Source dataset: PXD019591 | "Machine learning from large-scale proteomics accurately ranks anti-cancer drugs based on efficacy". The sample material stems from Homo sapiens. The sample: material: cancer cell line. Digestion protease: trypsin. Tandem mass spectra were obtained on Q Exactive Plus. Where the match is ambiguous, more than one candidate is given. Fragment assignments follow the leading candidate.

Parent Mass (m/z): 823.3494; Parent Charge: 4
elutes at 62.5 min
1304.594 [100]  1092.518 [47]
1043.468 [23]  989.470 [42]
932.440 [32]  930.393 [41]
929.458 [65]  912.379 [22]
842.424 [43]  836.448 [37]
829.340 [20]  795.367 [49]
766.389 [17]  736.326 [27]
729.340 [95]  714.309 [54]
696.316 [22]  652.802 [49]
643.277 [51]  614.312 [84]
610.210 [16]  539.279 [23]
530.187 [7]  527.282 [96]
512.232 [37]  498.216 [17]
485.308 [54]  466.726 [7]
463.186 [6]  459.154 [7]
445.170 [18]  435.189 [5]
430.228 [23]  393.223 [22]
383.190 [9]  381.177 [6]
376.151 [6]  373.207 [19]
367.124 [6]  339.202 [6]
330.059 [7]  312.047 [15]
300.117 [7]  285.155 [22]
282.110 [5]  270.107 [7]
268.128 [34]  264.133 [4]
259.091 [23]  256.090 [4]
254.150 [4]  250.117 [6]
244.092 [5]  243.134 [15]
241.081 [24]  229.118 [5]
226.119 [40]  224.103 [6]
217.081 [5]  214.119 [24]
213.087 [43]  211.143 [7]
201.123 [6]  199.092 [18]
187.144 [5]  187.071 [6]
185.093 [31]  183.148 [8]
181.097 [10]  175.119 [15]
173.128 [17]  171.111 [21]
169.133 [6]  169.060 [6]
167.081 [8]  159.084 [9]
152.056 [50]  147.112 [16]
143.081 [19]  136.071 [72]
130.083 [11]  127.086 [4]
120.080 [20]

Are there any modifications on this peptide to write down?
Yes. Mods: phosphorylation on S3.

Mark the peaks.
147.112 is y1 +K | 373.207 is y3 +PE | 430.228 is y4 +G | 527.282 is y5 +P | 614.312 is y6 +S | 729.340 is y7 +D | 842.424 is y8 +L | 929.458 is y9 +S | 1092.518 is y10 +Y | 1304.594 is y12 +PD | 652.802 is y12 2+ | 696.316 is y13 2+ +S | 795.367 is y15 2+ +PT | 610.210 is b5 | 254.150 is b3-H3PO4 | 383.190 is b4-H3PO4 | 512.232 is b5-H3PO4 | 643.277 is b6-H3PO4 | 714.309 is b7-H3PO4 | 829.340 is b8-H3PO4 | 930.393 is b9-H3PO4 | 1043.468 is b10-H3PO4 | 167.081 is internal SP-H2O | 173.128 is internal SL-CO | 185.093 is internal SP | 187.071 is internal AD | 201.123 is internal SL | 213.087 is internal PD | 217.081 is internal DT | 229.118 is internal LD | 241.081 is internal EE-H2O | 243.134 is internal LE | 259.091 is internal EE | 282.110 is internal SPD-H2O | 300.117 is internal SPD | 376.151 is internal PDY | 381.177 is internal PGPE | 498.216 is internal PTSPD

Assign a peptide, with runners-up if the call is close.
ALS(+79.97)EEMADTLEEGSASPTSPDYSLDSPGPEK [99%]

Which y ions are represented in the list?
y1, y3, y4, y5, y6, y7, y8, y9, y10, y12, y13 and y15.

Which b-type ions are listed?
b5.

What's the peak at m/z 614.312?
The annotation at m/z 614.312 is y6, which stands for the last 6 residues (SPGPEK), charge 1+.